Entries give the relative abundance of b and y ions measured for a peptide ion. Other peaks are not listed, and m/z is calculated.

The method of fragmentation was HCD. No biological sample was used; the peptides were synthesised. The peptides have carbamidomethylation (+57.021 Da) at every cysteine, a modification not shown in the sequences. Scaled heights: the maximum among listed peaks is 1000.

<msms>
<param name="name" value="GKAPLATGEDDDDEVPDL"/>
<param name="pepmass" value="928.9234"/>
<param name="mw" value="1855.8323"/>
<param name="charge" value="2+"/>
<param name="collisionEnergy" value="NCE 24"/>
<msms>
  <p productMz="186.124" relInt="20" label="b2"/>
  <p productMz="247.129" relInt="30" label="y2"/>
  <p productMz="344.182" relInt="1000" label="y3"/>
  <p productMz="443.250" relInt="30" label="y4"/>
  <p productMz="467.298" relInt="20" label="b5"/>
  <p productMz="538.335" relInt="20" label="b6"/>
  <p productMz="639.382" relInt="10" label="b7"/>
  <p productMz="707.802" relInt="20" label="b14++"/>
  <p productMz="757.336" relInt="30" label="b15++"/>
  <p productMz="1414.597" relInt="40" label="b14"/>
  <p productMz="1513.665" relInt="370" label="b15"/>
</msms>
</msms>

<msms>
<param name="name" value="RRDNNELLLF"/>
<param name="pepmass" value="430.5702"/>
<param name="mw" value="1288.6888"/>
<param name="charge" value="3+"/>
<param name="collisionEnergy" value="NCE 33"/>
<msms>
  <p productMz="166.086" relInt="420" label="y1"/>
  <p productMz="214.622" relInt="10" label="b3++"/>
  <p productMz="271.643" relInt="10" label="b4++"/>
  <p productMz="279.170" relInt="50" label="y2"/>
  <p productMz="328.665" relInt="60" label="b5++"/>
  <p productMz="393.186" relInt="1000" label="b6++"/>
  <p productMz="428.236" relInt="30" label="b3"/>
  <p productMz="449.728" relInt="910" label="b7++"/>
  <p productMz="506.270" relInt="670" label="b8++"/>
  <p productMz="562.812" relInt="90" label="b9++"/>
  <p productMz="656.322" relInt="10" label="b5"/>
  <p productMz="785.365" relInt="30" label="b6"/>
  <p productMz="898.449" relInt="60" label="b7"/>
  <p productMz="1011.533" relInt="30" label="b8"/>
</msms>
</msms>

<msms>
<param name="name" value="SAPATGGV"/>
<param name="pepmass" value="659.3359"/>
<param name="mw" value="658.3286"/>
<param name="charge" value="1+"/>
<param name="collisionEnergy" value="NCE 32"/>
<msms>
  <p productMz="118.086" relInt="20" label="y1"/>
  <p productMz="159.076" relInt="60" label="b2"/>
  <p productMz="175.108" relInt="90" label="y2"/>
  <p productMz="232.129" relInt="40" label="y3"/>
  <p productMz="256.129" relInt="130" label="b3"/>
  <p productMz="327.166" relInt="170" label="b4"/>
  <p productMz="333.177" relInt="260" label="y4"/>
  <p productMz="404.214" relInt="30" label="y5"/>
  <p productMz="428.214" relInt="40" label="b5"/>
  <p productMz="501.267" relInt="1000" label="y6"/>
</msms>
</msms>